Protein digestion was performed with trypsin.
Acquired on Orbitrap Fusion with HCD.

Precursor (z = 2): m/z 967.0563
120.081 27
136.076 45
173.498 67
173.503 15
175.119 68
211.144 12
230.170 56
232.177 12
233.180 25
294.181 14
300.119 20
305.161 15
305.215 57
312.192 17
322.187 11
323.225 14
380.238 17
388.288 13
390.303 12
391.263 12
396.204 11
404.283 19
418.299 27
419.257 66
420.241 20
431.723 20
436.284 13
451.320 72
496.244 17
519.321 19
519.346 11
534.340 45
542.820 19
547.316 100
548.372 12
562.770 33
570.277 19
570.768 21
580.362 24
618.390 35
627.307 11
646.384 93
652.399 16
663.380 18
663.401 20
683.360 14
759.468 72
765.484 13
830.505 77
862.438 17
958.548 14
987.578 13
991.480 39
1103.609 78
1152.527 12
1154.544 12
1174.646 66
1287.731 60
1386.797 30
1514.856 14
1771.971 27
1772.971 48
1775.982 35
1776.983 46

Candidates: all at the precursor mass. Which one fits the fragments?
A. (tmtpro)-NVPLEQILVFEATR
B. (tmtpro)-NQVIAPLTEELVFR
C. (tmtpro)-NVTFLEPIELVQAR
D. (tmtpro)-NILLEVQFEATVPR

(B)
Matched b and y fragment ions: 3 for A, 14 for B, 3 for C and 3 for D.

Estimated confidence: 0.99
Fragment ions: 120.081: imm(F) | 175.119: y1+ | 211.144: PL internal | 294.181: PLT-H2O internal | 305.161: y2-NH3+ | 305.215: whole tag | 312.192: PLT internal | 322.187: y2+ | 391.263: a1+ | 419.257: b1+ | 519.321: a2+ | 534.340: y4+ | 547.316: b2+ | 570.277: PLTEE internal | 618.390: a3+ | 646.384: b3+ | 663.380: y5+ | 683.360: PLTEEL internal | 759.468: b4+ | 830.505: b5+ | 958.548: p-NH3++ | 1103.609: y9+ | 1174.646: y10+ | 1287.731: y11+ | 1386.797: y12+ | 1514.856: y13+